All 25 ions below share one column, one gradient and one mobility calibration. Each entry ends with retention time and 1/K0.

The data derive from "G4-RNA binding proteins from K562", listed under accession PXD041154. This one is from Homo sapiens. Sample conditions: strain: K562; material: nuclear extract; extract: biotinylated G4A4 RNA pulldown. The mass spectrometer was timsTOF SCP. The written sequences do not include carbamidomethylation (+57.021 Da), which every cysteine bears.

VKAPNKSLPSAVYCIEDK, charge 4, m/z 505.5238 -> 1/K0 0.828, RT 20.0 min
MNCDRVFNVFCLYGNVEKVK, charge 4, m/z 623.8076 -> 1/K0 0.883, RT 33.9 min
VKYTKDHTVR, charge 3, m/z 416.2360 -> 1/K0 0.703, RT 5.1 min
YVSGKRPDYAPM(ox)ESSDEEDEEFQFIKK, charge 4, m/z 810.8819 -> 1/K0 0.981, RT 22.1 min
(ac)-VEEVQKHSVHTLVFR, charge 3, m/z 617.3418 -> 1/K0 0.877, RT 23.3 min
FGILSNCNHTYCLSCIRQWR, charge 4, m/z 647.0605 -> 1/K0 0.902, RT 30.1 min
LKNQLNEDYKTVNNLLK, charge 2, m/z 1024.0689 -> 1/K0 1.195, RT 25.7 min
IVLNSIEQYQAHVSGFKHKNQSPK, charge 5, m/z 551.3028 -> 1/K0 0.840, RT 20.3 min
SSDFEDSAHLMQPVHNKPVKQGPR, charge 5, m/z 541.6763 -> 1/K0 0.870, RT 15.5 min
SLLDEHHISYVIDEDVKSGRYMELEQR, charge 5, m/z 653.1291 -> 1/K0 0.955, RT 32.3 min
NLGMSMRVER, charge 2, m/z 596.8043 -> 1/K0 0.907, RT 17.3 min
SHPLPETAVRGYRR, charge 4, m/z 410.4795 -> 1/K0 0.719, RT 11.8 min
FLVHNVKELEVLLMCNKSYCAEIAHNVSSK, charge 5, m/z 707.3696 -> 1/K0 0.939, RT 35.2 min
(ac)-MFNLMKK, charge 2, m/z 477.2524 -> 1/K0 0.812, RT 31.9 min
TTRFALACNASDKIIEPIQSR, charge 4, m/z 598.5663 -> 1/K0 0.866, RT 24.5 min
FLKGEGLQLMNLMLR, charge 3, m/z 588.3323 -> 1/K0 0.827, RT 40.2 min
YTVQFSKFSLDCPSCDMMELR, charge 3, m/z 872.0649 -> 1/K0 0.972, RT 35.5 min
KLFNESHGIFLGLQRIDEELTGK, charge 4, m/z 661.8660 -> 1/K0 0.926, RT 38.0 min
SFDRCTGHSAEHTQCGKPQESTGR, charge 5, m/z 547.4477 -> 1/K0 0.872, RT 7.3 min
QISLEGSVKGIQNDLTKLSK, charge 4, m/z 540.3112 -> 1/K0 0.814, RT 33.7 min
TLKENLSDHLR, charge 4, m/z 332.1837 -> 1/K0 0.693, RT 15.0 min
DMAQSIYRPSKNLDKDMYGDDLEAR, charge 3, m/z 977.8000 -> 1/K0 1.013, RT 23.9 min
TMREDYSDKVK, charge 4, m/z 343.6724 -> 1/K0 0.681, RT 10.0 min
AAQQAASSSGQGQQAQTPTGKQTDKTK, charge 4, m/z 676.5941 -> 1/K0 0.843, RT 6.2 min
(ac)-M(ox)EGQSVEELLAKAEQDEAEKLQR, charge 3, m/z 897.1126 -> 1/K0 1.059, RT 38.9 min